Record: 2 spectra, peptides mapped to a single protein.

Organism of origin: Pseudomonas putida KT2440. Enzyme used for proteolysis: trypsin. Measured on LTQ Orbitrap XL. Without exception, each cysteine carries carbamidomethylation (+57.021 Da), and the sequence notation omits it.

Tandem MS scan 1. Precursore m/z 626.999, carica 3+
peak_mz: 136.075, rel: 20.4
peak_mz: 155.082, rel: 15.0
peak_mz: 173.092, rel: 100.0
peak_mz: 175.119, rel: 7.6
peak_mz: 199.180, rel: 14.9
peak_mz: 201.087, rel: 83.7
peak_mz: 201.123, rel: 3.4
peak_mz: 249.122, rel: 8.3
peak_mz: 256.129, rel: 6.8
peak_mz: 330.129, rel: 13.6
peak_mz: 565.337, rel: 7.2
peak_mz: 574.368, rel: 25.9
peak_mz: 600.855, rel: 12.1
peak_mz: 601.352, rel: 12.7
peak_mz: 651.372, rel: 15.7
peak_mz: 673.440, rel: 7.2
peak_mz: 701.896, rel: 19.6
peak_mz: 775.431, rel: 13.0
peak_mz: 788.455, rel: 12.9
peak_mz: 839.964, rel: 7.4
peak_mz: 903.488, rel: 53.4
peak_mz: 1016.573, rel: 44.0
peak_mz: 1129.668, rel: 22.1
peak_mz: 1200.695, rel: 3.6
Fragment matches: 574.37 is y5, 673.44 is y6, 788.46 is y7, 903.49 is y8, 1016.57 is y9, 1129.67 is y10, 565.34 is y10 2+, 1200.70 is y11, 600.86 is y11 2+, 651.37 is y12 2+, 701.90 is y13 2+, 775.43 is y14 2+, 839.96 is y15 2+, 201.09 is b2, 330.13 is b3, 173.09 is a2, 201.12 is internal-VT, 249.12 is internal-FT, 601.35 is y11 2+ isotope
Assignment: AEEFTTALIDDVTAVRK
Chance of being right: 99%

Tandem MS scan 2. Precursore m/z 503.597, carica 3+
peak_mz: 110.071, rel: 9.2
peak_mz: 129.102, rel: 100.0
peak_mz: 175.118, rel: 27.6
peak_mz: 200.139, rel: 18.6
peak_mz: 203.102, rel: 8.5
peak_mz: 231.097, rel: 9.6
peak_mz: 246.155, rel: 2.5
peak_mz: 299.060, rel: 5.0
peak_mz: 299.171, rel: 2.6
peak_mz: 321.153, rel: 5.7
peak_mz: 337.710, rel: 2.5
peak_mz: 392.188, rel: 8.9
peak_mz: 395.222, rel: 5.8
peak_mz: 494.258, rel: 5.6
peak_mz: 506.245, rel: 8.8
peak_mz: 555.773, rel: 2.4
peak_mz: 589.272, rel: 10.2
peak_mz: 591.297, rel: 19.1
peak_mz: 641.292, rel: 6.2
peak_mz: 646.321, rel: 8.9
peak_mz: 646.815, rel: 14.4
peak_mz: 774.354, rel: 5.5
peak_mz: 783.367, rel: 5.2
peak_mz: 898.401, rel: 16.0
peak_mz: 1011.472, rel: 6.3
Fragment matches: 175.12 is y1, 641.29 is y5, 321.15 is y5 2+, 783.37 is y7, 392.19 is y7 2+, 898.40 is y8, 1011.47 is y9, 506.25 is y9 2+, 555.77 is y10 2+, 591.30 is y11 2+, 200.14 is b2, 646.32 is y12-H2O 2+, 646.82 is y12-NH3 2+, 299.17 is internal-QAV, 110.07 is imm(H)
Assignment: AKQAVIDAAHEAER
Chance of being right: 99%

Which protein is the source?
DNA helicase-related protein (PP_3691, Q88GN0).